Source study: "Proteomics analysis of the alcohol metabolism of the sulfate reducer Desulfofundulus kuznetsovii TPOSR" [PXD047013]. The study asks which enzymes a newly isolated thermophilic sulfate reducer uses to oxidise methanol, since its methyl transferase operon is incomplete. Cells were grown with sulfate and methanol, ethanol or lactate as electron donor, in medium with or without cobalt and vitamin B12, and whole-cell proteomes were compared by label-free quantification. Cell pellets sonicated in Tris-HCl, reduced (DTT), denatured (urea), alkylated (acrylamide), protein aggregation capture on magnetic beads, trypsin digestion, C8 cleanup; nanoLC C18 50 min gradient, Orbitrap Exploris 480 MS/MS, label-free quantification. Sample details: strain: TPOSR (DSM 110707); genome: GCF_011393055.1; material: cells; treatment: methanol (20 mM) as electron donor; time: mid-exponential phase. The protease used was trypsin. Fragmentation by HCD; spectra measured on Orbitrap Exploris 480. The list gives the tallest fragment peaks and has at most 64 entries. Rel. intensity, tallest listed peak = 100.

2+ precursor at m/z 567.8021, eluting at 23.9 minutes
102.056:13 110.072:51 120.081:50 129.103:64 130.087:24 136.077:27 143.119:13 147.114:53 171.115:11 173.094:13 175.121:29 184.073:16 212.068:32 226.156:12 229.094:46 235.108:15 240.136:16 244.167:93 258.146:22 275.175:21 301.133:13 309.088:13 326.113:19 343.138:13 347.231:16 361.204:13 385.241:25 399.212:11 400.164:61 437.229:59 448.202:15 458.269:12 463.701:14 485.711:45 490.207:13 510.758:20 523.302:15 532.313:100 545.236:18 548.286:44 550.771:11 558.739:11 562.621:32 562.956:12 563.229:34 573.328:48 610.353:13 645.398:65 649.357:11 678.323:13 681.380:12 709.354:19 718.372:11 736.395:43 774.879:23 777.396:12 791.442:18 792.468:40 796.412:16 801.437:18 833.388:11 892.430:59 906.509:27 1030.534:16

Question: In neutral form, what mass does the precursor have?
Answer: 1133.590 Da, the result of (m/z minus 1.00728) times 2.

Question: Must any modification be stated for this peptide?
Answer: None.

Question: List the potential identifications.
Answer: NNNFLGSIQK (prob. 0.99)

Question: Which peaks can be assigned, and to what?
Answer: 120.081 Imm-F, 129.103 y1-H2O, 130.087 y1-NH3, 147.114 y1, 212.068 b2-NH3, 229.094 b2, 258.146 y2-NH3, 275.175 y2, 326.113 b3-NH3, 343.138 b3, 458.269 y4-NH3, 490.207 b4, 532.313 y5, 645.398 y6, 792.468 y7, 906.509 y8

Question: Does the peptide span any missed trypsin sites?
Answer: No site was missed.

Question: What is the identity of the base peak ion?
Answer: The signal at m/z 532.313 corresponds to y5, namely the last 5 residues (GSIQK), charge 1+.

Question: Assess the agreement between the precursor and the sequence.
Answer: +5.9 ppm, based on a calculated m/z of 567.7987.